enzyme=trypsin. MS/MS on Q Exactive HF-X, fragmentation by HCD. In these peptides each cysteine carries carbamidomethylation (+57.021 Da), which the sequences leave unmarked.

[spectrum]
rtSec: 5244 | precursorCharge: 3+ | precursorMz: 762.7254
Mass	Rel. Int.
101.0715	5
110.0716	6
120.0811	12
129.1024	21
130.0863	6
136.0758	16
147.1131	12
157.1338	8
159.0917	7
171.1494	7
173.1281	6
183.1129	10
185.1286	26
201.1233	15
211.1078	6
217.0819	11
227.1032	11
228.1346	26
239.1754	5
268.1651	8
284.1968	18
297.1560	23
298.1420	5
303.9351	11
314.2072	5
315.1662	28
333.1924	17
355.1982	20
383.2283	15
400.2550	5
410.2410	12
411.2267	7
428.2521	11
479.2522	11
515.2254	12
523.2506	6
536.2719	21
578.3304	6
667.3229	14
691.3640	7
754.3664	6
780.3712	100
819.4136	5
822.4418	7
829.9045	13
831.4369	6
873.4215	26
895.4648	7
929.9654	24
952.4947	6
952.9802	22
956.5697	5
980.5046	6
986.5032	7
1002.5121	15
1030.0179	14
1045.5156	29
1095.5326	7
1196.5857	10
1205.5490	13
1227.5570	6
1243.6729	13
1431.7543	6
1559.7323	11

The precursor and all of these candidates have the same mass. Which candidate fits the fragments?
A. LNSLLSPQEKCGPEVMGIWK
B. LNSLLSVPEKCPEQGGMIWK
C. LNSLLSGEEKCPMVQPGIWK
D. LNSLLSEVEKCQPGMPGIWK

(B)

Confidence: secure, 99%
Peak identities:
- Imm-Q, 101.0715
- y1-H2O, 129.1024
- y1-NH3, 130.0863
- y1, 147.1131
- Imm-W, 159.0917
- internal-SL-CO, 173.1281
- internal-SL-H2O, 183.1129
- internal-SL, 201.1233
- b2-NH3, 211.1078
- internal-PE, 227.1032
- b2, 228.1346
- b3-H2O, 297.1560
- b3-NH3, 298.1420
- internal-SLL, 314.2072
- b3, 315.1662
- y2, 333.1924
- internal-PEK, 355.1982
- a4, 400.2550
- b4-H2O, 410.2410
- b4-NH3, 411.2267
- b4, 428.2521
- internal-PEKC, 515.2254
- y11++, 667.3229
- y6, 691.3640
- y13++, 780.3712
- y7, 819.4136
- y14++, 829.9045
- y15++, 873.4215
- y16++, 929.9654
- y17++, 986.5032
- y18++, 1030.0179
- y9, 1045.5156
- y10, 1205.5490
- y13, 1559.7323
Probably mixed in: SELTDSASVLDNFK (2+), giving b2 217.0819, y4 523.2506, y7 822.4418, y9 980.5046, y10 1095.5326, y11 1196.5857